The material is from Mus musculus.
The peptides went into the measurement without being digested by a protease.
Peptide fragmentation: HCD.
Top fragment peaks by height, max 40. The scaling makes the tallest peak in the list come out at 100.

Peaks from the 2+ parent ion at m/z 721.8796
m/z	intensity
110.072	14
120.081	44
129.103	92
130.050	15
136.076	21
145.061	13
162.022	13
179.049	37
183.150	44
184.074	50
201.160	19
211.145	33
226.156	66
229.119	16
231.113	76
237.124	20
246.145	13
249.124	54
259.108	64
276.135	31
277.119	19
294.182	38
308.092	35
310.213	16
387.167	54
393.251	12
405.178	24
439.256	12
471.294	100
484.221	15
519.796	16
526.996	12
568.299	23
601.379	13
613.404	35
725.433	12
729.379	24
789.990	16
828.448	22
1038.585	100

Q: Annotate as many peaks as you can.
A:
120.081  imm F
183.150  internal PL-CO
211.145  internal PL
226.156  internal PK
229.119  y2-NH3
246.145  y2
249.124  a2
259.108  b2-H2O
276.135  internal FQ
277.119  b2
310.213  internal PLV
387.167  b3-H2O
405.178  b3
439.256  internal PLVE
471.294  y4
484.221  b4-H2O
519.796  y9++
568.299  internal PLVEE
729.379  y6
828.448  y7
1038.585  y9

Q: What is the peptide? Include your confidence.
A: {"EFQPLVEEPKNL": "99%"}

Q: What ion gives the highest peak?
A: That's y4 at m/z 471.294, in other words the last 4 residues (PKNL), charge 1+.

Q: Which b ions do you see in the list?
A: b2 and b3.